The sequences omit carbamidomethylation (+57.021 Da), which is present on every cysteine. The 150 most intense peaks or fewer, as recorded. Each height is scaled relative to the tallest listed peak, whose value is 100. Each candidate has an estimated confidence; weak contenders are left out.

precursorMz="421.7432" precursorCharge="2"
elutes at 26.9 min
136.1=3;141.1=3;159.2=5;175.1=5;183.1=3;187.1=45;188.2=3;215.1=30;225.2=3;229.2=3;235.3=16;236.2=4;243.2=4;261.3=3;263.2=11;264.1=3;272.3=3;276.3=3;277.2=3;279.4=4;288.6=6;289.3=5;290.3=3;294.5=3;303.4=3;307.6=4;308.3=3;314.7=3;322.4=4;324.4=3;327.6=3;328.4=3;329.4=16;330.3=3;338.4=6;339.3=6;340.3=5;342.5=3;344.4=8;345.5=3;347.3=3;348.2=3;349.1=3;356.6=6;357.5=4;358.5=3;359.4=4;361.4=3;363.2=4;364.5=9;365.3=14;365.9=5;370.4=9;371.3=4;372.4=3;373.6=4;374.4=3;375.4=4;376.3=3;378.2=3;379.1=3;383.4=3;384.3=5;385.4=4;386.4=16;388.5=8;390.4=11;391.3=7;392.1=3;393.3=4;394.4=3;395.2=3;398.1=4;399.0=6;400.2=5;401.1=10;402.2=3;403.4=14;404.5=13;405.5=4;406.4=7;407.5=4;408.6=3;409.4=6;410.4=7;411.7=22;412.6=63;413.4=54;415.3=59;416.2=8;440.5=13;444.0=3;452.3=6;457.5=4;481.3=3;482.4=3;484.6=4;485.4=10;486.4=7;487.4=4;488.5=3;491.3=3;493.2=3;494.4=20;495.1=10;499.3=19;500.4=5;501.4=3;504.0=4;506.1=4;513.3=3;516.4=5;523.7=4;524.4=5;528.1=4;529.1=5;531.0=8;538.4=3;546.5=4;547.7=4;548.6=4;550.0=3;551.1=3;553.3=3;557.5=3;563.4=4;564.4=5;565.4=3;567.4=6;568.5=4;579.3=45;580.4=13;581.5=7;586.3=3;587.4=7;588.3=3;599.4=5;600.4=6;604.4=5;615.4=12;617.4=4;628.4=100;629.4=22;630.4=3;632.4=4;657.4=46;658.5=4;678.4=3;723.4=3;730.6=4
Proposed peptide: TIEINPR [0.70]; TLEINPR [0.20]; none of these [0.10]
I/L variants: identical fragment masses.
Measured neutral mass: 841.472 Da
Peaks accounted for (first sequence): a2 187.1; b2 215.1; y2 272.3; b3 344.4; y3 386.4; parent-H2O^2+ 412.6; y4 499.3; y4 iso1 500.4; y5 628.4; y5 iso1 629.4

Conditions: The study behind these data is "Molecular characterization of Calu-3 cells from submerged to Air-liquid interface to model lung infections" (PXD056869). The material is from Homo sapiens. Conditions of this sample: strain: Calu-3; material: lung epithelial cells. enzyme=trypsin. Which instrument and fragmentation? LTQ Orbitrap Velos and CID. Expect fragment mass errors of up to 0.5 m/z.